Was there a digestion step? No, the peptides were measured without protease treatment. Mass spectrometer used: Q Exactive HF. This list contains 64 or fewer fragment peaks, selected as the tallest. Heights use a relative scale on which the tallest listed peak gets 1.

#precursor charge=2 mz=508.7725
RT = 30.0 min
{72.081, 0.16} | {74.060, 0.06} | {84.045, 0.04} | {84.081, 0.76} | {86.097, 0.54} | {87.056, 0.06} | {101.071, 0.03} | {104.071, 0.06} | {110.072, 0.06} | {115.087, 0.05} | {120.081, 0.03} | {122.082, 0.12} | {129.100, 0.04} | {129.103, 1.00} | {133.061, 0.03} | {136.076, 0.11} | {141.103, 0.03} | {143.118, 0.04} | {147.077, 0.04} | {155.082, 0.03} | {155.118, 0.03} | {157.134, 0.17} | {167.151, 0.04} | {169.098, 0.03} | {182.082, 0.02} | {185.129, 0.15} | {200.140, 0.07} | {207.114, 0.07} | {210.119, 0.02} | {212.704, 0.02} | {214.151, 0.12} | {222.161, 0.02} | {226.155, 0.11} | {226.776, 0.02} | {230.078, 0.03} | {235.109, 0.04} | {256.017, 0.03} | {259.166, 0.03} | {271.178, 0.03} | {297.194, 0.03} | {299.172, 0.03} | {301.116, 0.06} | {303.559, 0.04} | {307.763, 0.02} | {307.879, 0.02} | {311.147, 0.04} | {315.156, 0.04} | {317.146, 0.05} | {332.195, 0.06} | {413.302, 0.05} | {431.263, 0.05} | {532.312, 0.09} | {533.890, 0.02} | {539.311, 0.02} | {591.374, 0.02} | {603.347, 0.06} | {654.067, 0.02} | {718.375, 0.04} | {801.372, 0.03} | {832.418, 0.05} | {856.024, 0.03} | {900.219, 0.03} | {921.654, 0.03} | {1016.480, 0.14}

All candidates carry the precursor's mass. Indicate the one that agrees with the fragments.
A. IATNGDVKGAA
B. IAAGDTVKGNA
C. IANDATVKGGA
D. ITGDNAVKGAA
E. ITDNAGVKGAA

Option: C; peptide: IANDATVKGGA. Matched b and y ions: 2 for A, 2 for B, 9 for C, 0 for D and 0 for E.

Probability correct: 99%
Fragment matches: 72.08 imm V | 74.06 imm T | 84.08 imm K-NH3 | 86.10 imm L/I | 87.06 imm N | 147.08 y2 | 157.13 a2 | 185.13 b2 | 271.18 a3 | 299.17 b3 | 301.12 int. AND | 332.20 y4 | 431.26 y5 | 532.31 y6 | 603.35 y7 | 718.38 y8 | 832.42 y9